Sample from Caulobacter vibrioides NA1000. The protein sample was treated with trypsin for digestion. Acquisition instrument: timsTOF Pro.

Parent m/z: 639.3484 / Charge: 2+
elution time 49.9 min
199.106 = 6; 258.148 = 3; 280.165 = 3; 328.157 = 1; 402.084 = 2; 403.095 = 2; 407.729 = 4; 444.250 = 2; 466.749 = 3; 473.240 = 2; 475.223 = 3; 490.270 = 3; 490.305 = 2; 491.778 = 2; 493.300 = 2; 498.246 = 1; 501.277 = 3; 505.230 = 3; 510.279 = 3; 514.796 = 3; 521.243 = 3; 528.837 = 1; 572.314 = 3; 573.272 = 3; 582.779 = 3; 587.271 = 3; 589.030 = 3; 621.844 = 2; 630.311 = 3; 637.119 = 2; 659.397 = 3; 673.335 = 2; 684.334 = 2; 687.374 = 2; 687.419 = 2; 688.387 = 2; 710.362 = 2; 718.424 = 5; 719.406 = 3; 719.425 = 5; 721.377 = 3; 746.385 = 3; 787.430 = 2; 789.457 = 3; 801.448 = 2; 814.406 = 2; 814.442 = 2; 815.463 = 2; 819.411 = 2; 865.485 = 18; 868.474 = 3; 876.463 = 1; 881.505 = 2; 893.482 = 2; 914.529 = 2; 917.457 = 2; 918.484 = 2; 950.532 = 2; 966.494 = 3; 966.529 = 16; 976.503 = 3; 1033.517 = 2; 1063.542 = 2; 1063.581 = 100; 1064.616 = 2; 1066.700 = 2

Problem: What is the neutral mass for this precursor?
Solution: It comes to 1276.682 Da, via (m/z − 1.00728) × 2.

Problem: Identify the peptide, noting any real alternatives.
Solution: {"DVPTFEVLMVK": 0.90}

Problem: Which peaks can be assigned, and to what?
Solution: 199.106 [internal PT]; 473.240 [internal EVLM]; 490.305 [y(4)]; 687.374 [internal PTFEVL]; 865.485 [y(7)]; 966.529 [y(8)]; 1063.581 [y(9)]